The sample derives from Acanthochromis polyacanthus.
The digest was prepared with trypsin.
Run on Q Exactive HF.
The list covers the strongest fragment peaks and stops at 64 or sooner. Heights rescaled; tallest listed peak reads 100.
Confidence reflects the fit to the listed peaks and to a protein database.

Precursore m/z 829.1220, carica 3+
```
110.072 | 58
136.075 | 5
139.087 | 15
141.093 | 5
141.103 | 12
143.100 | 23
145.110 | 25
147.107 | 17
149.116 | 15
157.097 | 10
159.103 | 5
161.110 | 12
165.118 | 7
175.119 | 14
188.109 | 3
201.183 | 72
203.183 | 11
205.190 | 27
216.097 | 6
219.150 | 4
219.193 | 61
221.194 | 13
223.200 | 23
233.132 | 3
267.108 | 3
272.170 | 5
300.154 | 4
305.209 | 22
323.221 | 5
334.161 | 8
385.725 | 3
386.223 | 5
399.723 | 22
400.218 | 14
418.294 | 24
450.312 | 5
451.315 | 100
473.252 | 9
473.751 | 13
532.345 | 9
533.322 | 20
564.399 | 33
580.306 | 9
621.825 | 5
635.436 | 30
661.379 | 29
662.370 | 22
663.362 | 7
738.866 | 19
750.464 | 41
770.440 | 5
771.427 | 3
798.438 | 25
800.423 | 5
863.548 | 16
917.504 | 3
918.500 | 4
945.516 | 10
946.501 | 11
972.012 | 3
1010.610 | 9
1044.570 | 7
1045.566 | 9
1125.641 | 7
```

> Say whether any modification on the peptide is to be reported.
Yes, it has an iTRAQ 8-plex tag on the N-terminus and an iTRAQ 8-plex tag on K16.

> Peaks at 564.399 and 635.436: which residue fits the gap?
The two peaks differ by 71.037; this matches alanine (A), residue mass 71.037.

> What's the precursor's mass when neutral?
(m/z − 1.00728) × 3 = 2484.344 Da.

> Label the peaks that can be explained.
y1+ +K[iTRAQ8plex] 451.315, y2+ +I 564.399, y3+ +A 635.436, y4+ +D 750.464, y5+ +L 863.548, y6+ +F 1010.610, y7+ +D 1125.641, b1+ +[iTRAQ8plex]-L 418.294, b3+ +NE 661.379, b4+ +H 798.438, b4++ 399.723, b5+ +F 945.516, b5++ 473.252, b6+ +V 1044.570, b8-NH3++ 621.825, a4+ 770.440, internal NT 216.097, internal EH 267.108, internal LDA 300.154, H immonium 110.072, tag ion 305.209, b6+ isotope 1045.566

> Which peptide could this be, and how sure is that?
[iTRAQ8plex]-LNEHFVNTTDFLDAIK[iTRAQ8plex] (0.99)

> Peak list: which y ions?
y1, y2, y3, y4, y5, y6 and y7.

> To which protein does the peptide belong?
Isocitrate dehydrogenase [NADP] (A0A3Q1G8R7), residues 428 to 443.